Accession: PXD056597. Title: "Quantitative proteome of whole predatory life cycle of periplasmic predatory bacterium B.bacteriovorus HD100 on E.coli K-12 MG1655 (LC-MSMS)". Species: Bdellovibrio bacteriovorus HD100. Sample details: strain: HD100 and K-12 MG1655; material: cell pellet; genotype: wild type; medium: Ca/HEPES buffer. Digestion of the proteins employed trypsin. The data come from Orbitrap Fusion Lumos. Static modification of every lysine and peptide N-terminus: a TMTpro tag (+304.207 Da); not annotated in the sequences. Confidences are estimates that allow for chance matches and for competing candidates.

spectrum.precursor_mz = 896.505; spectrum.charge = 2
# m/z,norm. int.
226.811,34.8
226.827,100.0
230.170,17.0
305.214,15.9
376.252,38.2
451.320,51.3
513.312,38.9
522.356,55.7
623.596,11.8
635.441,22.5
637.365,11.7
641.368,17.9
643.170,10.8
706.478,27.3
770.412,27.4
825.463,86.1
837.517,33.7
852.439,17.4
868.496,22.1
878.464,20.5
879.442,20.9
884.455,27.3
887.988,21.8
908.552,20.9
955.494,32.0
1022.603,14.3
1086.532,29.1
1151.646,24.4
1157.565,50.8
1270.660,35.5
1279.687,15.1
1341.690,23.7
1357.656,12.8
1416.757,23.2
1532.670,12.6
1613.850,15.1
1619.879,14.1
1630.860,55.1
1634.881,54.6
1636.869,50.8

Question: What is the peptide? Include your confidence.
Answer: AHQENAMAIAK
Conf.: very high

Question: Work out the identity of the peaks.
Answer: tag ion (305.214), b1 (376.252), y1 (451.320), b2 (513.312), y2 (522.356), y3 (635.441), b3 (641.368), y4 (706.478), b4 (770.412), y5 (837.517), b5 (884.455), precursor-NH3²⁺ (887.988), y6 (908.552), b6 (955.494), y7 (1022.603), b7 (1086.532), y8 (1151.646), b8 (1157.565), b9 (1270.660), y9 (1279.687), b10 (1341.690), y10 (1416.757)

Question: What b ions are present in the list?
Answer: b1, b2, b3, b4, b5, b6, b7, b8, b9 and b10.

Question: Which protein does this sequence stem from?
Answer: Cystathionine gamma-lyase (metB, Q6MGX4), residues 258 to 268.

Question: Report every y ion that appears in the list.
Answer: y1, y2, y3, y4, y5, y6, y7, y8, y9 and y10.

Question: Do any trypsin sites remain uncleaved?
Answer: No, none.